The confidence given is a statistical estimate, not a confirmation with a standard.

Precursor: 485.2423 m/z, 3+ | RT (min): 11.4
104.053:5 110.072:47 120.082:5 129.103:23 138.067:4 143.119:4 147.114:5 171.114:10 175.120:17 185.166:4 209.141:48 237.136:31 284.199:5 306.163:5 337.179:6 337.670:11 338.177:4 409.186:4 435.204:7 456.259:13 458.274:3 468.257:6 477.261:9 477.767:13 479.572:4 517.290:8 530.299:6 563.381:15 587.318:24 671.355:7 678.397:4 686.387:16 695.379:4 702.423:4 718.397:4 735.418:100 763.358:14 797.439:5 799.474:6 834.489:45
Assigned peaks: 175.120 is y1 +R, 306.163 is y2 +M, 435.204 is y3 +E, 517.290 is b4, 763.358 is b6 +MD, 337.179 is y5-H2O²⁺, 337.670 is y5-NH3²⁺, 104.053 is imm M, 120.082 is imm F
First choice: FRNVMDQKEMR
Probability correct: 0.90
Theoretical neutral mass: 1452.6966 Da | Mass error: +5.8 ppm | Explained intensity: 14% | Backbone bonds with an ion: 5 of 10 | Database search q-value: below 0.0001 | Source protein: Probable butyrate kinase (buk, A0A8S0VXN8) | Position in protein: 39-49 | Taxon: Acididesulfobacillus acetoxydans
Probably mixed in: VAIVGPTGAGK (2+), giving 147.114 is y1, 171.114 is b2, 284.199 is b3, 530.299 is y6, 587.318 is y7, 686.387 is y8, 799.474 is y9

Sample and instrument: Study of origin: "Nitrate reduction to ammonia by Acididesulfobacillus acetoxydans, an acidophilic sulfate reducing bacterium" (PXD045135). This sample is of Acididesulfobacillus acetoxydans origin. Protein digestion was performed with trypsin. How were the spectra acquired? On Orbitrap Exploris 480, using HCD.